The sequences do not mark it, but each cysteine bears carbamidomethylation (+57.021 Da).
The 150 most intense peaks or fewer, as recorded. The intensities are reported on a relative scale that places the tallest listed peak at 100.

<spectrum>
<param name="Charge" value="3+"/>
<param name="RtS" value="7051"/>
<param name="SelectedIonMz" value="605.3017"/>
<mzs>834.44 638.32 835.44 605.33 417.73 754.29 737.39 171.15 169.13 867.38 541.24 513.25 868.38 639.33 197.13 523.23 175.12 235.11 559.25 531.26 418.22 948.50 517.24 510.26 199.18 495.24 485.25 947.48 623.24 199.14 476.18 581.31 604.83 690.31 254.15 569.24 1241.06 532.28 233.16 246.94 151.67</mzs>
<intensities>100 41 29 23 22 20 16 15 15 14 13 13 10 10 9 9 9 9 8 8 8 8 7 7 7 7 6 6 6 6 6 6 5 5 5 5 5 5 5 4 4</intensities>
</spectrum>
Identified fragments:
- 175.12: y1 +R
- 510.26: y4 +STF
- 581.31: y5 +A
- 638.32: y6 +G
- 737.39: y7 +V
- 834.44: y8 +P
- 417.73: y8²⁺
- 476.18: b4
- 623.24: b5 +F
- 754.29: b6 +M
- 867.38: b7 +I
- 559.25: b5-CH4SO
- 169.13: int PV-CO
- 197.13: int PV
- 254.15: int PVG
- 418.22: y8²⁺ 13C
- 835.44: y8 13C
- 868.38: b7 13C
Matches:
#1 AM[+15.9949]QEFMILPVGASTFR	0.95
Mods: oxidation on M2
Molecular formula: C81H128N20O23S2
Explained intensity: 64%
Backbone bonds with an ion: 10 of 15
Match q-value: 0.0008
Peptide ends: one end was not made by the enzyme

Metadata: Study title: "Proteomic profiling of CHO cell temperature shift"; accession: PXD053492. Sample species: Cricetulus griseus. Experimental condition: strain: CHO-K1 (monoclonal antibody producing); material: cells; medium: SFM-II; treatment: temperature shift to 31 °C. Proteins were digested with trypsin. Precursors were fragmented using HCD; instrument: Orbitrap Eclipse.